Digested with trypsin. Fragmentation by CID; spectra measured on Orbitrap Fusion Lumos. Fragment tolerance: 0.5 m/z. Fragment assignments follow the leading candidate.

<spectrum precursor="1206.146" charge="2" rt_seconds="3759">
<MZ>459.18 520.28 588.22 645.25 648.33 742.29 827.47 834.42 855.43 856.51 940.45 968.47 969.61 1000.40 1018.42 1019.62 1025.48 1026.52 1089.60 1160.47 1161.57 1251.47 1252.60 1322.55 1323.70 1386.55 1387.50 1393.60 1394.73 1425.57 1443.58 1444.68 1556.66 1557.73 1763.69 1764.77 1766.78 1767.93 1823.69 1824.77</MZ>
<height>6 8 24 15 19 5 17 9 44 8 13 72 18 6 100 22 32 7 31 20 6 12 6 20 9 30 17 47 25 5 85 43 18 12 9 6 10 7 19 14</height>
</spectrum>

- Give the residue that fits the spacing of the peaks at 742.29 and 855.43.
  Gap: 113.14 | Match: leucine or isoleucine (L/I) | Residue mass: 113.08

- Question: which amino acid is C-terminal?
  K = lysine.

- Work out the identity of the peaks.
  b3+ at 459.18, y3+ at 520.28, b4+ at 588.22, b5+ at 645.25, y5+ at 648.33, b6+ at 742.29, a7+ at 827.47, y7+ at 834.42, b7+ at 855.43, b7+ 13C at 856.51, a8+ at 940.45, b8+ at 968.47, b8+ 13C at 969.61, y9-H2O+ at 1000.40, y9+ at 1018.42, y9+ 13C at 1019.62, b9+ at 1025.48, b9+ 13C at 1026.52, y10+ at 1089.60, y11+ at 1160.47, y11+ 13C at 1161.57, b11+ at 1251.47, b11+ 13C at 1252.60, b12+ at 1322.55, b12+ 13C at 1323.70, y13+ at 1386.55, y13+ 13C at 1387.50, b13+ at 1393.60, b13+ 13C at 1394.73, y14-H2O+ at 1425.57, y14+ at 1443.58, y14+ 13C at 1444.68, y15+ at 1556.66, y15+ 13C at 1557.73, b17+ at 1763.69, b17+ 13C at 1764.77, y17+ at 1766.78, y17+ 13C at 1767.93, y18+ at 1823.69, y18+ 13C at 1824.77

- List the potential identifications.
  1. [+229.1629]-ASAEGPLLGPEAAPSGEGAGSK[+229.1629]: very high, 99%